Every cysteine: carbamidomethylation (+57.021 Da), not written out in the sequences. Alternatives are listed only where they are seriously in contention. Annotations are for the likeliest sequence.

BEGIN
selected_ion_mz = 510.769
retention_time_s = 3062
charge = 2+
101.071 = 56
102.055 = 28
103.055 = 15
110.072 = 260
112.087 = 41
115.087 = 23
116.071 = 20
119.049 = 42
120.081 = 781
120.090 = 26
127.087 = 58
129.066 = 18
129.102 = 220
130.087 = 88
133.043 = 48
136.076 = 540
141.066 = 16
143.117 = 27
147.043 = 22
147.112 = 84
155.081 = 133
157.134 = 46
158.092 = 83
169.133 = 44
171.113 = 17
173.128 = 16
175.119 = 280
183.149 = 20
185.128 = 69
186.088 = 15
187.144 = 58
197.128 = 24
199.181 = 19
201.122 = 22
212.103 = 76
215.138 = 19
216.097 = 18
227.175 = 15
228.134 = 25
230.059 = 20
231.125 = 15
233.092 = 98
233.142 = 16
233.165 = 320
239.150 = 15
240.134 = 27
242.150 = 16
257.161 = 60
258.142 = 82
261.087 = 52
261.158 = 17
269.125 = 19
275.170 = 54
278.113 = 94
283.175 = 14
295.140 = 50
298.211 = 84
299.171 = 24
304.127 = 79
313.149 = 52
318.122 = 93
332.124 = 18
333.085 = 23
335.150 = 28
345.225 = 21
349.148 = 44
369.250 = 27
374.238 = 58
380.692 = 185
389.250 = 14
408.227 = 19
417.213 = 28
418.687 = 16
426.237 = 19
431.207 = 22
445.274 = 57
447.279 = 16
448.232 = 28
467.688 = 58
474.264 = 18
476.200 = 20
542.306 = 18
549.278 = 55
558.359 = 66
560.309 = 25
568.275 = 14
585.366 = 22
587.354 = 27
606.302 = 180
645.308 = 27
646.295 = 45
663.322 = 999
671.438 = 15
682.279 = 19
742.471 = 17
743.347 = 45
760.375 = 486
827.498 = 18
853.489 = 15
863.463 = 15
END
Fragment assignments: y1 +R = 175.119 | y2 +C = 335.150 | y3 +L = 448.232 | y4 +T = 549.278 | y5 +G = 606.302 | y6 +G = 663.322 | y7 +P = 760.375 | y7^2 = 380.692 | b2 +FL = 261.158 | y1-NH3 = 158.092 | y2-NH3 = 318.122 | y3-NH3 = 431.207 | y5-NH3^2 = 295.140 | y6-H2O = 645.308 | y6-NH3 = 646.295 | y7-NH3 = 743.347 | a2 = 233.165 | PG-CO internal = 127.087 | PG internal = 155.081 | TL-CO internal = 187.144 | TL-H2O internal = 197.128 | PGG internal = 212.103 | TL internal = 215.138 | GGT internal = 216.097 | PGGT internal = 313.149 | PGGTL internal = 426.237 | imm R-NH3 = 112.087 | imm F = 120.081 | imm C(cam) = 133.043
Proposed sequence: FLPGGTLCR
How sure: 99%
Runners-up: nothing close
Modified residues: only the fixed ones
Calculated mass: 1019.5222 Da
Matched intensity: 57%
Protein match: Disintegrin and metalloproteinase domain-containing protein 9 (ADAM9, Q13443)
Residues: 466-474
Taxon: Homo sapiens
Observed mass: 1019.523 Da

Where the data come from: Source organism: Homo sapiens. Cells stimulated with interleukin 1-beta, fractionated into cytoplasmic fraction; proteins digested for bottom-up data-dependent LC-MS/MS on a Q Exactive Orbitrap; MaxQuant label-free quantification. Recorded for this sample: strain: HUVEC (primary human umbilical vein endothelial cells); material: endothelial cells; treatment: interleukin 1-beta; extract: cytoplasmic fraction; method: Q Exactive, data-dependent acquisition, label-free. Peptides were generated by digestion with trypsin. Which fragmentation method? HCD.